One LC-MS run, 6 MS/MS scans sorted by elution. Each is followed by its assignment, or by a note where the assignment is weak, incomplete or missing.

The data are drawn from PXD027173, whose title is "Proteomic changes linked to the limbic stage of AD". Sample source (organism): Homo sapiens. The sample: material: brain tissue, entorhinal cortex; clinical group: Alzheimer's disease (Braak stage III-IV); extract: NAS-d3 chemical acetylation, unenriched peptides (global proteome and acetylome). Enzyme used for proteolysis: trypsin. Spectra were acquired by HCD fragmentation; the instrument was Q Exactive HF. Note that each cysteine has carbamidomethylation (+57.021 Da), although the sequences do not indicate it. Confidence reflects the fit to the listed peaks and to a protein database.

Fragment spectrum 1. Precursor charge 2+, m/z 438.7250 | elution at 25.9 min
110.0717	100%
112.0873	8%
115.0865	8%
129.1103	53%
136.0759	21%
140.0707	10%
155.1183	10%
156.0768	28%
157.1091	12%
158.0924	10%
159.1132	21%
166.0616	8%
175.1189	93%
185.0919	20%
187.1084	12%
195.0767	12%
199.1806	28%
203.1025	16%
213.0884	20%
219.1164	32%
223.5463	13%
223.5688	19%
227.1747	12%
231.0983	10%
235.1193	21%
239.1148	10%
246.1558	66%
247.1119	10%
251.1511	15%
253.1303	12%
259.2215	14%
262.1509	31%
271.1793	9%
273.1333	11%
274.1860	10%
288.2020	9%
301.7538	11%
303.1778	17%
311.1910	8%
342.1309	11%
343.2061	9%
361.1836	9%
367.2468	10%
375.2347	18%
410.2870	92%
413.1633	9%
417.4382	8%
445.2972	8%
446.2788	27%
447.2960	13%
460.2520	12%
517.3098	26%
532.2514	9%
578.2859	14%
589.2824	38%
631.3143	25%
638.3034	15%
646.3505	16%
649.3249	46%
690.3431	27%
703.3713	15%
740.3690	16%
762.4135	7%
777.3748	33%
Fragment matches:
m/z 175.1189: y1
m/z 246.1558: y2
m/z 361.1836: y3
m/z 460.2520: y4
m/z 690.3431: y6
m/z 777.3748: y7
m/z 187.1084: b2
m/z 157.1091: y1-H2O
m/z 158.0924: y1-NH3
m/z 159.1132: a2
m/z 112.0873: R-NH3 immonium
Peptide candidates:
- VSTEVDAR (prob. 0.98)
Mods: none | Protein match: Transaldolase (TALDO1, P37837) | Protein positions: 103-110 | Measured neutral mass: 875.435 Da | Order not fixed by the main ion series: T3-E4

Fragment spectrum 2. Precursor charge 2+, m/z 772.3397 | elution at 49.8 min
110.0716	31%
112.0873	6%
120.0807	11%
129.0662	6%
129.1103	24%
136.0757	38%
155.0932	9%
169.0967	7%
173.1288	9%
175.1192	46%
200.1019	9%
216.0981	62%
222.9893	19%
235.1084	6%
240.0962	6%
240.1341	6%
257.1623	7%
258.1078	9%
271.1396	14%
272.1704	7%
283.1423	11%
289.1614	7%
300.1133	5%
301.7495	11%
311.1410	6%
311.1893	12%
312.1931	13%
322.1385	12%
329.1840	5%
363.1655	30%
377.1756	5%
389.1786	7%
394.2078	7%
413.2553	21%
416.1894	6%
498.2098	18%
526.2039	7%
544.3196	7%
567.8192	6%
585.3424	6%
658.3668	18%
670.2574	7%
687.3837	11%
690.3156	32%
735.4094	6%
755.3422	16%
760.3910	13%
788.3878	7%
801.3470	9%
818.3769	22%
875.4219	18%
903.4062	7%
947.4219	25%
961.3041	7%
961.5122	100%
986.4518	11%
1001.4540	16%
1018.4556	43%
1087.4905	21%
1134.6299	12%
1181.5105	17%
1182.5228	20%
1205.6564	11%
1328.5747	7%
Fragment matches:
m/z 175.1192: y1
m/z 377.1756: y3
m/z 690.3156: y7
m/z 818.3769: y8
m/z 947.4219: y9
m/z 1018.4556: y10
m/z 1181.5105: y11
m/z 1328.5747: y12
m/z 216.0981: b2
m/z 363.1655: b3
m/z 801.3470: y8-NH3
m/z 112.0873: R-NH3 immonium
m/z 120.0807: F immonium
m/z 136.0757: Y immonium
m/z 1182.5228: y11 M+1
Peptide candidates:
- TNFYAEQGGQASDR (prob. 0.90)
Mods: none | Protein match: Alanine--tRNA ligase, mitochondrial (AARS2, Q5JTZ9) | Protein positions: 562-575 | Measured neutral mass: 1542.665 Da | Order not fixed by the main ion series: T1-N2, G8-A11, S12-D13

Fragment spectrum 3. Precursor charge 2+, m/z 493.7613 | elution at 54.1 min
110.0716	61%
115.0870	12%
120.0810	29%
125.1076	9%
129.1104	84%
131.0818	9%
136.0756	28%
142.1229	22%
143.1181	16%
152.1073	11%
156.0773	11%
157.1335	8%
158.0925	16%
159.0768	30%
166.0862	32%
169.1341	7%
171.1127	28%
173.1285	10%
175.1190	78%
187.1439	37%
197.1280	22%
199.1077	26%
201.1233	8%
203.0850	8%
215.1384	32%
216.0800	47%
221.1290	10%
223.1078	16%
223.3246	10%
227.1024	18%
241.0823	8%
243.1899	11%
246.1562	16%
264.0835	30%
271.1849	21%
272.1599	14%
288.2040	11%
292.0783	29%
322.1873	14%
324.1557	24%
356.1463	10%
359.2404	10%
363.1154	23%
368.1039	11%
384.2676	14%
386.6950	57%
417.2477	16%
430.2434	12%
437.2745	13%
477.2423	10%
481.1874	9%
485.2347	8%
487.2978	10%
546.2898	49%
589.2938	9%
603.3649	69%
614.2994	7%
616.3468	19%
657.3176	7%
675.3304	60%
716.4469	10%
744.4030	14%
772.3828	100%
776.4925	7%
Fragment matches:
m/z 175.1190: y1
m/z 417.2477: y3
m/z 546.2898: y4
m/z 675.3304: y5
m/z 772.3828: y6
m/z 386.6950: y6++
m/z 215.1384: b2
m/z 158.0925: y1-NH3
m/z 657.3176: y5-H2O
m/z 197.1280: b2-H2O
m/z 187.1439: a2
m/z 356.1463: int PEE
Peptide candidates:
- LTPEEIER (prob. 0.80)
- LTPEELER (prob. 0.05)
Measured neutral mass: 985.508 Da

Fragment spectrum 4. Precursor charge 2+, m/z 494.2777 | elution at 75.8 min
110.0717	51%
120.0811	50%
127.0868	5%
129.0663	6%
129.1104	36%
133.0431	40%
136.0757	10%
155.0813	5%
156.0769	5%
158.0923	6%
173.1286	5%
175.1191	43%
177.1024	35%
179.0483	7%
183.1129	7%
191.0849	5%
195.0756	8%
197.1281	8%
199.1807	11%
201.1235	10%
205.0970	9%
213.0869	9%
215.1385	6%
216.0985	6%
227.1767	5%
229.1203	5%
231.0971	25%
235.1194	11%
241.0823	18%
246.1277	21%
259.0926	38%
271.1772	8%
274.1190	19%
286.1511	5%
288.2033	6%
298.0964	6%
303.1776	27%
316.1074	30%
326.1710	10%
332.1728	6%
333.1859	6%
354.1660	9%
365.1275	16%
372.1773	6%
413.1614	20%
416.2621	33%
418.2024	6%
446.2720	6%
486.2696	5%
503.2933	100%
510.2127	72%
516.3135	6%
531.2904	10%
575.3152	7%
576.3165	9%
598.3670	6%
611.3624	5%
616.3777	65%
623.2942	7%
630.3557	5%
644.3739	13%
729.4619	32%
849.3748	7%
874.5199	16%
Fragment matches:
m/z 175.1191: y1
m/z 288.2033: y2
m/z 416.2621: y4
m/z 503.2933: y5
m/z 616.3777: y6
m/z 729.4619: y7
m/z 259.0926: b2
m/z 372.1773: b3
m/z 158.0923: y1-NH3
m/z 271.1772: y2-NH3
m/z 486.2696: y5-NH3
m/z 598.3670: y6-H2O
m/z 241.0823: b2-H2O
m/z 354.1660: b3-H2O
m/z 231.0971: a2
m/z 216.0985: int SGA
Peptide candidates:
- EEILSGALR (prob. 0.70)
- EELLSQIR (prob. 0.25)
Measured neutral mass: 986.541 Da

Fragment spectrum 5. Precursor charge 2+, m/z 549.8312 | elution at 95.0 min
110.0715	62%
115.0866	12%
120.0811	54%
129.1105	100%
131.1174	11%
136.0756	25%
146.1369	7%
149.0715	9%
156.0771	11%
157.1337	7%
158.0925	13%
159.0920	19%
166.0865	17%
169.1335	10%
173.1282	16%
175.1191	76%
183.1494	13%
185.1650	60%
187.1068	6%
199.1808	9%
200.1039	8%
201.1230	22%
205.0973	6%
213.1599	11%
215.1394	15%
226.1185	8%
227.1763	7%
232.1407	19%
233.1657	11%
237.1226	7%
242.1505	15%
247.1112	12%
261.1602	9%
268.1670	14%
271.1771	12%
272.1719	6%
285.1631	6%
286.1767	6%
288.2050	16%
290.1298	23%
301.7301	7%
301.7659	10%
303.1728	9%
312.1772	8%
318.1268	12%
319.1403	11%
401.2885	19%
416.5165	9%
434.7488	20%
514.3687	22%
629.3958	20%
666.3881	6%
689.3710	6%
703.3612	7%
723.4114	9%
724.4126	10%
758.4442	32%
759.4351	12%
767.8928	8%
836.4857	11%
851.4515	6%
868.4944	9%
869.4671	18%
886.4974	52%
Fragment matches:
m/z 175.1191: y1
m/z 288.2050: y2
m/z 401.2885: y3
m/z 514.3687: y4
m/z 629.3958: y5
m/z 758.4442: y6
m/z 886.4974: y7
m/z 213.1599: b2
m/z 158.0925: y1-NH3
m/z 271.1771: y2-NH3
m/z 868.4944: y7-H2O
m/z 869.4671: y7-NH3
m/z 434.7488: y7-H2O++
m/z 185.1650: a2
Peptide candidates:
- VLQEDILLR (prob. 0.99)
Mods: none | Protein match: Dystonin (DST, Q03001) | Protein positions: 5655-5663 | Measured neutral mass: 1097.648 Da | Order not fixed by the main ion series: V1-L2

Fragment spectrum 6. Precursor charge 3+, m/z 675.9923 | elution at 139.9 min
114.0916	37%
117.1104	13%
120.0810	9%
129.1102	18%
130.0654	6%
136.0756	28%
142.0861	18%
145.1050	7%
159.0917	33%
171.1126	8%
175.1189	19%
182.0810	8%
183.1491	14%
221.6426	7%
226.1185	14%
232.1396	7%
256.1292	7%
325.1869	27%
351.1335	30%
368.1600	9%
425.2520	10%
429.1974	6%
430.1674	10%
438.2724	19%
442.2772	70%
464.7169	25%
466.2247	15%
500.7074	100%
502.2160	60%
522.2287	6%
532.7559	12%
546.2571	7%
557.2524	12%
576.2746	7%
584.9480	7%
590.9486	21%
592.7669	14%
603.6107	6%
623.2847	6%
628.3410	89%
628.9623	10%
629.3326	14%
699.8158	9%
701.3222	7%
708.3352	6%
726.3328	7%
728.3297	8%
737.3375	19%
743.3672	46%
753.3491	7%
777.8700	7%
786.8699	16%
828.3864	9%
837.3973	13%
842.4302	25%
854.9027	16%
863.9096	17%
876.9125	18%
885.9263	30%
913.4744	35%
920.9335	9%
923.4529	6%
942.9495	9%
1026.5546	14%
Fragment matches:
m/z 175.1189: y1
m/z 232.1396: y2
m/z 442.2772: y4
m/z 221.6426: y4++
m/z 628.3410: y6
m/z 743.3672: y7
m/z 842.4302: y8
m/z 913.4744: y9
m/z 1026.5546: y10
m/z 425.2520: y4-NH3
m/z 120.0810: F immonium
Peptide candidates:
- VNPT[Phospho]VFFDIAVDGEPLGR (prob. 0.90)
Mods: phosphorylation on T4 | Protein match: Peptidyl-prolyl cis-trans isomerase A (PPIA, P62937) | Protein positions: 2-19 | Measured neutral mass: 2024.955 Da | Order not fixed by the main ion series: V1-D8, G13-E14, P15-L16